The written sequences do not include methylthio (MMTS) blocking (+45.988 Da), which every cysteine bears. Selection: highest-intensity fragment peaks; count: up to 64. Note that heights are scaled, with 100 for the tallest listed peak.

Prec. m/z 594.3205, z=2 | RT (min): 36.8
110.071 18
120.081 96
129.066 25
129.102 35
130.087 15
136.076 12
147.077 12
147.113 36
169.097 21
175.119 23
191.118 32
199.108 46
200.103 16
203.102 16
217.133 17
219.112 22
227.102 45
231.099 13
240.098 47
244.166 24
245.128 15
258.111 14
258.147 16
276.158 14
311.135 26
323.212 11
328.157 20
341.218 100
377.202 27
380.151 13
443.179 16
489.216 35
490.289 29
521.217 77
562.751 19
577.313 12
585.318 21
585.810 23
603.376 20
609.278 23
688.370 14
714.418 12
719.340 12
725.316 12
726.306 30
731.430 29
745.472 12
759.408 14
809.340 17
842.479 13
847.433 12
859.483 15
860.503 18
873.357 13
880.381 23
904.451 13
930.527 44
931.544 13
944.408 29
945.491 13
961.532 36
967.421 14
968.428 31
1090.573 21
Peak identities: 147.113 [y(1)], 276.158 [y(2)], 377.202 [y(3)], 490.289 [y(4)], 603.376 [y(5)], 731.430 [y(6)], 859.483 [y(7)], 930.527 [y(8)], 258.111 [b(2)], 129.102 [y(1)-18], 130.087 [y(1)-17], 258.147 [y(2)-18], 240.098 [b(2)-18], 311.135 [b(3)-18], 585.318 [p-18(2+)], 585.810 [p-17(2+)]
Interpretation: EQAQQILTEK - 99%
Modified residues: none
Molecular formula: C50H86N14O19
Calculated mass: 1186.6194 Da
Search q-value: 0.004
Protein: Golgin subfamily A member 4 (Golga4, Q5U4E6)
Residues: 942-951
Neutral mass: 1186.626 Da

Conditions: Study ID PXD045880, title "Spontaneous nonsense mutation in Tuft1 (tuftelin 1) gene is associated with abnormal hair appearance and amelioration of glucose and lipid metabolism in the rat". In terms of species, the sample is from Rattus norvegicus. Sample conditions: strain: BXH6 recombinant inbred; material: liver; genotype: Tuft1 nonsense mutant. The enzyme used for digestion was trypsin. Precursors were fragmented using HCD; instrument: Orbitrap Exploris 480.